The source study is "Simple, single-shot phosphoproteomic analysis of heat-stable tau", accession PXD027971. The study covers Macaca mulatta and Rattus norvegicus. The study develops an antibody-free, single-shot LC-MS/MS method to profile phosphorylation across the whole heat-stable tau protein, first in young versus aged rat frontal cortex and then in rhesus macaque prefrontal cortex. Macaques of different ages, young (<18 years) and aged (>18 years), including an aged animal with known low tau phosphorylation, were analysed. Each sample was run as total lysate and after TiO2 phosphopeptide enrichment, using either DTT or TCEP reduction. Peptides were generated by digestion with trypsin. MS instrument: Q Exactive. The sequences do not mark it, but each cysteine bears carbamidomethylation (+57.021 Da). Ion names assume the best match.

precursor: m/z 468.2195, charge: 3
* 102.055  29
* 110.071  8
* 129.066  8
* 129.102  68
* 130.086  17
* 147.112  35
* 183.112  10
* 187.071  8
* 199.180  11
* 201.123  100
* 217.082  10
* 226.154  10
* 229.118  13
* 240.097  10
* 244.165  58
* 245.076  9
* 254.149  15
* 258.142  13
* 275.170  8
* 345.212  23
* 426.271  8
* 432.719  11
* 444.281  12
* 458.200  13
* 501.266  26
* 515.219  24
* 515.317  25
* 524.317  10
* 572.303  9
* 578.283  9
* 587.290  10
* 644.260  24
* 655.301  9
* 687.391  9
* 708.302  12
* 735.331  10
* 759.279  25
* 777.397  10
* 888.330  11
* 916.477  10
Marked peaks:
147.112,y1 +K
244.165,y2 +P
345.212,y3 +T
444.281,y4 +V
515.317,y5 +A
458.200,b4
515.219,b5 +G
644.260,b6 +E
888.330,b8 +DE
129.102,y1-18
130.086,y1-17
226.154,y2-18
426.271,y4-18
102.055,Imm-E
Likeliest peptide: DRGEGEDEAVTPK (99%)
Modifications: none
Formula: C56H91N17O25
Intensity explained: 48%
Backbone bonds with an ion: 8 of 12
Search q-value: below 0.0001
Order taken from the database: D1-E4, D7-E8